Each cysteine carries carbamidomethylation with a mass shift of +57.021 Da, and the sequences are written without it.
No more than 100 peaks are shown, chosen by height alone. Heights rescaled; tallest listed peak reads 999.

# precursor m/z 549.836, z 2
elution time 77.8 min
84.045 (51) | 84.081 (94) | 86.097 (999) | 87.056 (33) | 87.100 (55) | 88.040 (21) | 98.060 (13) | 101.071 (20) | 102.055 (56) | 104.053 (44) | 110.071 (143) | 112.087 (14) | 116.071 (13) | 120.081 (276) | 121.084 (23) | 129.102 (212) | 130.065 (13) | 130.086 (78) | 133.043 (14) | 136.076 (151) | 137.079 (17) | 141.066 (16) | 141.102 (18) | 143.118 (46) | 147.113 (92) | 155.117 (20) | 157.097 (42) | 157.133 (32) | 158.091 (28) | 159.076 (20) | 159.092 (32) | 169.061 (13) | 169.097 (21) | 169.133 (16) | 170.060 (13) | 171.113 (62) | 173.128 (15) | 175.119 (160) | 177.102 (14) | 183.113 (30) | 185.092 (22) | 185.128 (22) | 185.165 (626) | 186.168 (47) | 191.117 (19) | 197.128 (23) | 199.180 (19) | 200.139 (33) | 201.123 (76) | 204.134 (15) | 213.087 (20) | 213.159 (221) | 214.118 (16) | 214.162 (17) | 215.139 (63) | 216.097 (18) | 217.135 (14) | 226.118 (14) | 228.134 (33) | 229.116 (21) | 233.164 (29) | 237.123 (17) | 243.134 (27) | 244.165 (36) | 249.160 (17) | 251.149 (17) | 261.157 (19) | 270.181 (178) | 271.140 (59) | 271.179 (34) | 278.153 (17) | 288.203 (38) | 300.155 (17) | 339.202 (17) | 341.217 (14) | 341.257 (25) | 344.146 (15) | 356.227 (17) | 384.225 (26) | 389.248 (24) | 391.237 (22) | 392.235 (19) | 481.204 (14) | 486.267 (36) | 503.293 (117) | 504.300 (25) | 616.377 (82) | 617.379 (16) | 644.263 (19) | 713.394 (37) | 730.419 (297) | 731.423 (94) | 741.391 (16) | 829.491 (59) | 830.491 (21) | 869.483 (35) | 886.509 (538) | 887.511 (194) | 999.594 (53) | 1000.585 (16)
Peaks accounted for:
175.119	y1+ +R
288.203	y2+ +L
389.248	y3+ +T
503.293	y4+ +N
616.377	y5+ +I
730.419	y6+ +N
829.491	y7+ +V
886.509	y8+ +G
999.594	y9+ +L
213.159	b2+ +VL
270.181	b3+ +G
158.091	y1-NH3+
271.179	y2-NH3+
486.267	y4-NH3+
713.394	y6-NH3+
869.483	y8-NH3+
185.165	a2+
129.102	internal GV-CO
143.118	internal LG-CO
157.097	internal GV
171.113	internal LG
197.128	internal TL-H2O
200.139	internal NI-CO
214.118	internal VN
215.139	internal TL
216.097	internal NT
228.134	internal NI
271.140	internal GVN
384.225	internal LGVN
86.097	immonium L/I
87.056	immonium N
112.087	immonium R-NH3
87.100	immonium L/I isotope
186.168	a2+ isotope
214.162	b2+ isotope
504.300	y4+ isotope
617.379	y5+ isotope
731.423	y6+ isotope
830.491	y7+ isotope
887.511	y8+ isotope
Possible sequences: {"VLGVNINTLR": "99%"}
Chemical formula: C48H87N15O14
Theoretical neutral mass: 1097.6557 Da
Residues the ladder does not order: none

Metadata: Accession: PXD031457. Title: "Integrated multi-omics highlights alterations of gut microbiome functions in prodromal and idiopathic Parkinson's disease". Experimental condition: organism: human gut metagenome; material: feces. The proteins had been digested by trypsin. For these measurements the instrument was Q Exactive HF.